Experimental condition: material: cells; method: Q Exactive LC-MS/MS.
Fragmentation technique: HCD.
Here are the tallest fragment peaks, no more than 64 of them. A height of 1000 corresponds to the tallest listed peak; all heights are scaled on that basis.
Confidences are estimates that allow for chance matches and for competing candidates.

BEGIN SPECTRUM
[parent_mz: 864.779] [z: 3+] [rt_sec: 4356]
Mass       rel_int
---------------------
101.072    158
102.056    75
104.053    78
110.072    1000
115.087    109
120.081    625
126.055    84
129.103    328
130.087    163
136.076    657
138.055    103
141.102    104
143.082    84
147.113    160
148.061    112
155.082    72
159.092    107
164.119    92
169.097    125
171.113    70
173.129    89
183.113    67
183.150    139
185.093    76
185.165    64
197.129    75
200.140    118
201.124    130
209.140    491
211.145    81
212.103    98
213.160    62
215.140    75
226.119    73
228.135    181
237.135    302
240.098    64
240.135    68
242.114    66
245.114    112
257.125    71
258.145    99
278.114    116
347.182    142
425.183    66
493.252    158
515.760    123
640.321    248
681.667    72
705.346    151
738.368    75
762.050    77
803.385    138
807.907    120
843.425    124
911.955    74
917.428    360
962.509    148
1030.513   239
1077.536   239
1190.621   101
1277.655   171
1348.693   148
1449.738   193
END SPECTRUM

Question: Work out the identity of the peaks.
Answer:
  147.113 y1 +K
  962.509 y8
  1077.536 y9 +D
  1190.621 y10 +I
  1277.655 y11 +S
  1348.693 y12 +A
  1449.738 y13 +T
  237.135 b2 +HV
  493.252 b4 +QQ
  640.321 b5 +F
  803.385 b6 +Y
  917.428 b7 +N
  1030.513 b8 +L
  515.760 b8²⁺
  129.103 y1-H2O
  130.087 y1-NH3
  258.145 y2-H2O
  347.182 b3-H2O
  209.140 a2
  173.129 internal-SI-CO
  183.113 internal-SI-H2O
  197.129 internal-LT-H2O
  200.140 internal-VQ-CO
  201.124 internal-SI
  215.140 internal-LT
  228.135 internal-VQ
  257.125 internal-QQ
  278.114 internal-YN
  425.183 internal-FYN
  101.072 immonium Q
  102.056 immonium E
  110.072 immonium H
  120.081 immonium F
  136.076 immonium Y
  159.092 immonium W

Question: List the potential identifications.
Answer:
- HVQQFYNLLTASIDVSRSWAEK	0.99

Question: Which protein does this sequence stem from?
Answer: Nuclear receptor subfamily 4 group A member 3 (NR4A3, Q92570), residues 433 to 454.

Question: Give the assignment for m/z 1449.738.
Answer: The peak at m/z 1449.738 is the ion y13, which here means the last 13 residues (TASIDVSRSWAEK), charge 1+.